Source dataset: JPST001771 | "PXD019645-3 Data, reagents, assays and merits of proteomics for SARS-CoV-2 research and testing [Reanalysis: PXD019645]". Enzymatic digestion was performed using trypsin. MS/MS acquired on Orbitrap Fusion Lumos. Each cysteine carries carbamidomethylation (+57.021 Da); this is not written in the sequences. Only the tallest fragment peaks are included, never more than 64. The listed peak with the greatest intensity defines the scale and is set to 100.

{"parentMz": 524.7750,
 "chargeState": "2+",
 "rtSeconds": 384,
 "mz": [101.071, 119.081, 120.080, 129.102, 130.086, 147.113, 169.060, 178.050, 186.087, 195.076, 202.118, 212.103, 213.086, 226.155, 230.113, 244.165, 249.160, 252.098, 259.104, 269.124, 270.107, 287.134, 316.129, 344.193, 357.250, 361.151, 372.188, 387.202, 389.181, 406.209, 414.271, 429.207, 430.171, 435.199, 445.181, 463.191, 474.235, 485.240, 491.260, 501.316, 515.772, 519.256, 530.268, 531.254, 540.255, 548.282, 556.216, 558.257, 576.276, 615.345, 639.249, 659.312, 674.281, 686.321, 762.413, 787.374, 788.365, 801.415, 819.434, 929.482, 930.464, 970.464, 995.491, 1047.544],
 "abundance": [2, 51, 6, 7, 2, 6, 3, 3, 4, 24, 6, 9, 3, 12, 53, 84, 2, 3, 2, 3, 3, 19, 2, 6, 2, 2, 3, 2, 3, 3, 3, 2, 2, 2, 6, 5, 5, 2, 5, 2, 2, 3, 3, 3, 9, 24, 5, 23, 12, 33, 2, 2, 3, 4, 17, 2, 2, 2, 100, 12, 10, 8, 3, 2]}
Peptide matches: {"TQGFGGSGIPK": "99%"}
Calculated mass: 1047.5349 Da
Precursor error: +0.5 ppm
Backbone bonds with an ion: 7 of 10
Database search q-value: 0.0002
Stretches of unproven order: T1-Q2, G5-S7
Marked peaks: y(1) 147.113; y(2) 244.165; y(3) 357.250; y(4) 414.271; y(7) 615.345; y(8) 762.413; y(9) 819.434; b(2) 230.113; b(3) 287.134; y(1)-H2O 129.102; y(1)-NH3 130.086; y(2)-H2O 226.155; y(10)-H2O 929.482; y(10)-NH3 930.464; b(2)-H2O 212.103; b(2)-NH3 213.086; b(3)-H2O 269.124; b(3)-NH3 270.107; b(9)-H2O 787.374; a(2) 202.118; precursor-H2O++ 515.772; int QG 186.087; int GGSG 259.104; immonium Q 101.071; immonium F 120.080